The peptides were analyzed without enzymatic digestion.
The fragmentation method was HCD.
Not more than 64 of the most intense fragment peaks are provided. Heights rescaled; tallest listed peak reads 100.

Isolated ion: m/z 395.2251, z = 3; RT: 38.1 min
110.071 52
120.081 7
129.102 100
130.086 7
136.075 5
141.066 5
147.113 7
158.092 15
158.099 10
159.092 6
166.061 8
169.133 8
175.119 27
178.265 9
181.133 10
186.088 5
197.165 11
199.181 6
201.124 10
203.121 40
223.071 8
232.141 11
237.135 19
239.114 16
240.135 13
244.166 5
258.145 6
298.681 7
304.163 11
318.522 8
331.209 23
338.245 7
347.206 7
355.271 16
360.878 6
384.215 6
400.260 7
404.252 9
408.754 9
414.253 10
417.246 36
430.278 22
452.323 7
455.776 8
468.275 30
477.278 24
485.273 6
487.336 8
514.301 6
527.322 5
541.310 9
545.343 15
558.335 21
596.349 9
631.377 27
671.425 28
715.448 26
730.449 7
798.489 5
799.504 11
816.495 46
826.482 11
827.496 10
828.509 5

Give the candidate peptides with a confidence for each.
MVHTGLKLER, probability 0.99

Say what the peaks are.
110.07 immonium H | 158.09 y1-17 | 175.12 y1 | 203.12 a2 | 304.16 y2 | 318.52 y8^3 | 384.22 b7^2 | 408.75 y7^2 | 417.25 y3 | 468.28 y8-18^2 | 477.28 y8^2 | 545.34 y4 | 715.45 y6 | 798.49 y7-18 | 816.50 y7
Probable co-eluting peptide: KILPVGGIKEK [z=3] - 147.11 y1 | 355.27 b3 | 404.25 y3 | 452.32 b4 | 631.38 y6 | 730.45 y7 | 827.50 y8